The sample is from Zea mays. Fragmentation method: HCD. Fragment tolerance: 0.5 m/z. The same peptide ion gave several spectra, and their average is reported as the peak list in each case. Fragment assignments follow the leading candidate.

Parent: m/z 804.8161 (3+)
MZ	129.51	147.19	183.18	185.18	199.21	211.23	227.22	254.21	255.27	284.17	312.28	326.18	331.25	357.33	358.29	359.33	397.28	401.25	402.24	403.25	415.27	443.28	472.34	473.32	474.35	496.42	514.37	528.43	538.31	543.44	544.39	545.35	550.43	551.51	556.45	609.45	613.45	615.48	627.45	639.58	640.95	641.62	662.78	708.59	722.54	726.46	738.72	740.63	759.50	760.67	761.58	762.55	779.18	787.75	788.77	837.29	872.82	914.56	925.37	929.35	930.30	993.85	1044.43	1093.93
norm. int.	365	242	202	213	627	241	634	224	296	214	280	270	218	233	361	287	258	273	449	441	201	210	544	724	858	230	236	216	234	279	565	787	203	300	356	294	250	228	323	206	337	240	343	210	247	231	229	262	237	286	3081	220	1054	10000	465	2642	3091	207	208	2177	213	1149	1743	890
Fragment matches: y9 (914.56) | y12++ +PIR (640.95) | y15++ +PPV (787.75) | y16++ +V (837.29) | y17++ +A (872.82) | y18++ +I (929.35) | y19++ +E (993.85) | y20++ +T (1044.43) | y21++ +V (1093.93) | b2 +LI (227.22) | b3 +V (326.18) | b5 +TE (556.45) | y4-H2O (415.27) | y5-H2O (514.37) | b5-H2O (538.31) | b7-H2O (722.54) | a2 (199.21)
Proposed peptide: LIVTEIAVPPVPIRPSVVVGNSR (prob. 90%)
PTMs: none | Calculated monoisotopic mass: 2411.4264 Da | Matched intensity: 58%